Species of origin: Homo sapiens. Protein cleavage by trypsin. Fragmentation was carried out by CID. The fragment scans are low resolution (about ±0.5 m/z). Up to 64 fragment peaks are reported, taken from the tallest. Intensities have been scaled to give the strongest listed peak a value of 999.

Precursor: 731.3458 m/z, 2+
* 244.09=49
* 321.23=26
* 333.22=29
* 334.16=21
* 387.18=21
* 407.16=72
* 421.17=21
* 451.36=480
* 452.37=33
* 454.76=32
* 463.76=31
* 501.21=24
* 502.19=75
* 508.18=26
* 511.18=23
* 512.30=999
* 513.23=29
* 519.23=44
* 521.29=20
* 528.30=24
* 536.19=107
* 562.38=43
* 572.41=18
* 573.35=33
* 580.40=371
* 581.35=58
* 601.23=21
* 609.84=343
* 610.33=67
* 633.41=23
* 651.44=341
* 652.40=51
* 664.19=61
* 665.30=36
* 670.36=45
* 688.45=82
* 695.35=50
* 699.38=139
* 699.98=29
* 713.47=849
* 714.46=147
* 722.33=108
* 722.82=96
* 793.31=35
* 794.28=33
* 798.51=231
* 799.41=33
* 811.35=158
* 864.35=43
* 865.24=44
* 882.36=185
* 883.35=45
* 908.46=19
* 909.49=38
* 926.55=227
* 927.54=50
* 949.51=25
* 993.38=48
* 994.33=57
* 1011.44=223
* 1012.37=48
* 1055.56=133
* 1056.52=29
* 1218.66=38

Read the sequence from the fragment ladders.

The precursor appears at m/z 731.3458 with charge 2+; its neutral mass is 1460.677 Da.

Starting from water plus a proton (19.018), the y series reads from the C-terminus:
y1 451.36: +432.34 = K(+304.21)
y2 580.40: +129.04 = E
y3 651.44: +71.04 = A
y4 798.51: +147.07 = perhaps F, or M(+15.99)
y5 926.55: +128.04 = Q
y6 1055.56: +129.01 = E
y7 1218.66: +163.10 = Y
Delta (MH+ - last y): 243.02 = a gap that fits D + Q, or E + N, or G + W, or R + S (order open)

b ions in order from the N-terminus, measured from a proton (1.007):
b2 244.09: +243.08 = a gap that fits D + Q, or E + N, or G + W, or R + S (order open)
b3 407.16: +163.07 = Y
b4 536.19: +129.03 = E
b5 664.19: +128.00 = Q
b6 811.35: +147.16 = perhaps F, or M(+15.99)
b7 882.36: +71.01 = A
b8 1011.44: +129.08 = E
Spacing between the final b ion and MH+ minus water: 432.23 = K(+304.21)

Partial sequence: <243.08>YEQ<147.16>AEK(+304.21).

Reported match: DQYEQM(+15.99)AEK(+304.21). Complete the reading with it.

243.08: DQ, 243.086 by calculation
147.16: M(+15.99), 147.035 by calculation
Total: 1460.678 Da calculated, 1460.677 Da from the precursor.

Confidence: near certain
Fragment assignments: b2 = 244.09, b3 = 407.16, y1 = 451.36, y1 iso1 = 452.37, y5++ = 463.76, b4-NH3 = 519.23, y6++ = 528.30, b4 = 536.19, y2-H2O = 562.38, y2 = 580.40, y2 iso1 = 581.35, y7++ = 609.84, y3-H2O = 633.41, y3 = 651.44, y3 iso1 = 652.40, b5 = 664.19, precursor-H2O++ = 722.33, b6-H2O = 793.31, y4 = 798.51, y4 iso1 = 799.41, b6 = 811.35, b7-H2O = 864.35, b7-NH3 = 865.24, b7 = 882.36, b7 iso1 = 883.35, y5-H2O = 908.46, y5-NH3 = 909.49, y5 = 926.55, y5 iso1 = 927.54, b8-H2O = 993.38, b8-NH3 = 994.33, b8 = 1011.44, b8 iso1 = 1012.37, y6 = 1055.56, y6 iso1 = 1056.52, y7 = 1218.66